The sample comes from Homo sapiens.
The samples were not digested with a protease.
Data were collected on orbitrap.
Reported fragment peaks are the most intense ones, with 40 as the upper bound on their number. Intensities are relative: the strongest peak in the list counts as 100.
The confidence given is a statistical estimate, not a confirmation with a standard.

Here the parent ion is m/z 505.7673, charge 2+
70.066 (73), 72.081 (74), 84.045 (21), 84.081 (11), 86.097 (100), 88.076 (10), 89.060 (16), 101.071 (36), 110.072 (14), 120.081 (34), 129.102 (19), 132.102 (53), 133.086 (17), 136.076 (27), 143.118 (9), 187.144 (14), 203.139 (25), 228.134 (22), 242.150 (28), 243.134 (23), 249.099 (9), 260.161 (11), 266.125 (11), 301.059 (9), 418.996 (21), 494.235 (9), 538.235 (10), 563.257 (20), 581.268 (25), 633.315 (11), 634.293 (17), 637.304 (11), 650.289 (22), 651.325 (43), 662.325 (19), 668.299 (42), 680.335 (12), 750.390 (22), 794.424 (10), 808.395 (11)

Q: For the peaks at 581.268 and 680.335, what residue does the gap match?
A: The observed gap, 99.067, agrees with the residue mass of valine (V), 99.068.

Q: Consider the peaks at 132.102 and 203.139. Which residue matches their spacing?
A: Measured gap 71.037 versus residue mass 71.037: a match to alanine (A).

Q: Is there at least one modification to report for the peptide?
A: No, nothing to report.

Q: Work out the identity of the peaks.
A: 72.08 = Imm-V, 84.05 = Imm-Q-NH3, 86.10 = Imm-L/I, 101.07 = Imm-Q, 110.07 = Imm-H, 132.10 = y1, 203.14 = y2, 494.24 = b5, 563.26 = b6-H2O, 581.27 = b6, 662.33 = b7-H2O, 680.34 = b7, 808.40 = b8

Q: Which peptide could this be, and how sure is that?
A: GHDLASVQAL - almost certain, 99%

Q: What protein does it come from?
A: Spectrin alpha chain, non-erythrocytic 1 (SPTAN1, Q13813), residues 1262 to 1271.

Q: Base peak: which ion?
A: Peak at m/z 86.097, assigned Imm-L/I: the immonium ion of leucine or isoleucine.